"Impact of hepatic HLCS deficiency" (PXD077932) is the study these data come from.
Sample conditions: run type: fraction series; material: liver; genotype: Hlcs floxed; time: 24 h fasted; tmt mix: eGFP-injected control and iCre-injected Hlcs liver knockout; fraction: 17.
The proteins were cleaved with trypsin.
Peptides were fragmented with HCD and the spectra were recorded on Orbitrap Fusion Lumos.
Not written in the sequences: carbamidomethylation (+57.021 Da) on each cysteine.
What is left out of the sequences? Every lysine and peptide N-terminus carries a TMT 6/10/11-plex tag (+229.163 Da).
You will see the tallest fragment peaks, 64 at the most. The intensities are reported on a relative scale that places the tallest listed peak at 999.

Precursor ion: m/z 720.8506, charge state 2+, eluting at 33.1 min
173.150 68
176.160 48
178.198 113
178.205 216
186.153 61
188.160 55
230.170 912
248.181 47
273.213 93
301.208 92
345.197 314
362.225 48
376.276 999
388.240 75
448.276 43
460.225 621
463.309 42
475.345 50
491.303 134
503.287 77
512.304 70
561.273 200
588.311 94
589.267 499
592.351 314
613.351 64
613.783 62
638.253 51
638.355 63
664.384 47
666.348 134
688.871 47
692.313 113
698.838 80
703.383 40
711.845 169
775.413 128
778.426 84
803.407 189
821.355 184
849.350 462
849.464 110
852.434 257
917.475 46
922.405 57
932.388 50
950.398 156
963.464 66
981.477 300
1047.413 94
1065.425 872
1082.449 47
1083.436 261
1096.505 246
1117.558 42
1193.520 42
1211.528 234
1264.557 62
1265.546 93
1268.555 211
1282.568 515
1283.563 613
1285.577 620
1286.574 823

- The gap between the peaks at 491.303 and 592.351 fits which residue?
  Observed difference: 101.048. Matching residue: threonine (T). Residue mass: 101.048.

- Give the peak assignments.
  {"y(1)": 376.276, "y(2)": 491.303, "y(3)": 592.351, "y(5)": 852.434, "y(6)": 981.477, "y(7)": 1096.505, "b(1)": 345.197, "b(2)": 460.225, "b(3)": 589.267, "b(5)": 849.350, "b(6)": 950.398, "b(7)": 1065.425, "y(4)-H2O": 703.383, "y(6)-H2O": 963.464, "b(6)-H2O": 932.388, "b(7)-H2O": 1047.413, "a(3)": 561.273, "a(5)": 821.355, "a(6)": 922.405, "precursor-H2O++": 711.845, "whole tag": 230.170}

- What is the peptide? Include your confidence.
  DDEMETDK
ID confidence: 99%